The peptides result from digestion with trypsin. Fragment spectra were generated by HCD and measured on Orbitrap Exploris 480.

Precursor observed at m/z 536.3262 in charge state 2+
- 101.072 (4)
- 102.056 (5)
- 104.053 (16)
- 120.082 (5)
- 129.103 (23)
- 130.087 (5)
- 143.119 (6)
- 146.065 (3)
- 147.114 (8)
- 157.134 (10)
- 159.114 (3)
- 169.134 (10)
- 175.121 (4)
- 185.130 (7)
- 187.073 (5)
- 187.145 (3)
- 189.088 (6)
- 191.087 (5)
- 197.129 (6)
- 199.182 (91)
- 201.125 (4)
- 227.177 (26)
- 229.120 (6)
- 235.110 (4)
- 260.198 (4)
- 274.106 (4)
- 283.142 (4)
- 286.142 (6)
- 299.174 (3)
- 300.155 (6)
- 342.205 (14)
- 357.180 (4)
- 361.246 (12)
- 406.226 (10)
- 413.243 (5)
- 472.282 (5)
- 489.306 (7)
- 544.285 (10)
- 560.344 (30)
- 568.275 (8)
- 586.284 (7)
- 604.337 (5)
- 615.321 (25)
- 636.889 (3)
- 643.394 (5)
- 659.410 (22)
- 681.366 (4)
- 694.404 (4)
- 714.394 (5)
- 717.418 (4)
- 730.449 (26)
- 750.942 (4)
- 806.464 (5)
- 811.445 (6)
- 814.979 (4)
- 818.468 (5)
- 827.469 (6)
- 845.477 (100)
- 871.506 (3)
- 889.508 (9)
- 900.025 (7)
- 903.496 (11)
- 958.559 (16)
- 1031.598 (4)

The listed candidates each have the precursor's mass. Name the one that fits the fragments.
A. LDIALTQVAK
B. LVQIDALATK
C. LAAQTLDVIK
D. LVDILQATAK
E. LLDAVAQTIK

Choice E, LLDAVAQTIK. A count of matched b and y ions gives 7 for A, 2 for B, 4 for C, 2 for D and 12 for E.

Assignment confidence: 99%
Peak identities: 845.48 = y8, 199.18 = a2, 560.34 = y5, 730.45 = y7, 227.18 = b2, 129.10 = y1-H2O, 659.41 = y6, 958.56 = y9, 342.21 = b3, 361.25 = y3, 147.11 = y1, 489.31 = y4, 300.16 = int. LDA, 286.14 = int. DAV, 827.47 = y8-H2O, 229.12 = int. LD, 187.07 = int. DA, 413.24 = b4, 130.09 = y1-NH3, 472.28 = y4-NH3, 357.18 = int. DAVA, 201.13 = int. LD-CO, 101.07 = immonium Q, 260.20 = y2, 299.17 = int. VAQ
Further peaks fit a co-eluting peptide: ALATLAEVTGK [z=2] - 185.13 = b2, 604.34 = y6, 717.42 = y7, 818.47 = y8, 889.51 = y9